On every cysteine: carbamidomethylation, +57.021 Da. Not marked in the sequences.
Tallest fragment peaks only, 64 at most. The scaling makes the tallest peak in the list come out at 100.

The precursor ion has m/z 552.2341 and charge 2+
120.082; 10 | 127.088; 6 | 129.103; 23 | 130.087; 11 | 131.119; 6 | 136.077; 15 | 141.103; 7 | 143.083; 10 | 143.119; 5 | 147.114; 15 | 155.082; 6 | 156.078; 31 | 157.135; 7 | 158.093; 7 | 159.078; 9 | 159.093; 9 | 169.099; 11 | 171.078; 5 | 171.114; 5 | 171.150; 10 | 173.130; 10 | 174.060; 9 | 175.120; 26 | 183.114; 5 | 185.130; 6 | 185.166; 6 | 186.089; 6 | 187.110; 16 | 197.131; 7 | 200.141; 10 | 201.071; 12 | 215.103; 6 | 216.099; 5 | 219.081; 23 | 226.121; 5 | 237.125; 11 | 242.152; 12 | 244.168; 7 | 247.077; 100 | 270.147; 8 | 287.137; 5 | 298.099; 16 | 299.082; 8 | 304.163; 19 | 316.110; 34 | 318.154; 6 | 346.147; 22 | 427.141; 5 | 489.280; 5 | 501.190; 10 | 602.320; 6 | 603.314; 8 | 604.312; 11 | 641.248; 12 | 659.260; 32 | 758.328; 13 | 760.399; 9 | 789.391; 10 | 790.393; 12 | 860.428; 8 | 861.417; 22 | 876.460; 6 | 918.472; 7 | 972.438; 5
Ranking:
1. MDVVGTGQCH (confidence 99%)
Molecular formula: C43H70N14O16S2 | Precursor error: +0.1 ppm | Bond coverage: 7 of 9 | Protein: Gamma-interferon-inducible protein 16 (IFI16, Q16666) | Protein positions: 343-352 | Species: Homo sapiens | Measured neutral mass: 1102.454 Da | Cleavage: one end was not made by the enzyme
Peaks accounted for: 156.08: y1 | 216.10: internal GTG | 219.08: a2 | 247.08: b2 | 287.14: internal TGQ | 298.10: y2-H2O | 316.11: y2 | 318.15: a3 | 346.15: b3 | 427.14: y3-NH3 | 501.19: y4 | 641.25: y6-H2O | 659.26: y6 | 758.33: y7 | 972.44: y9

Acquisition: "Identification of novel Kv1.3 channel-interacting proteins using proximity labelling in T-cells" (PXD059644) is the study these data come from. Biological source: Homo sapiens. The sample: strain: Jurkat clone E6-1; material: cells; medium: RPMI-1640 with 10% FBS. The peptides result from digestion with trypsin. The mass spectrometer was Q Exactive. Note that fragments of known charge are reported as if singly charged.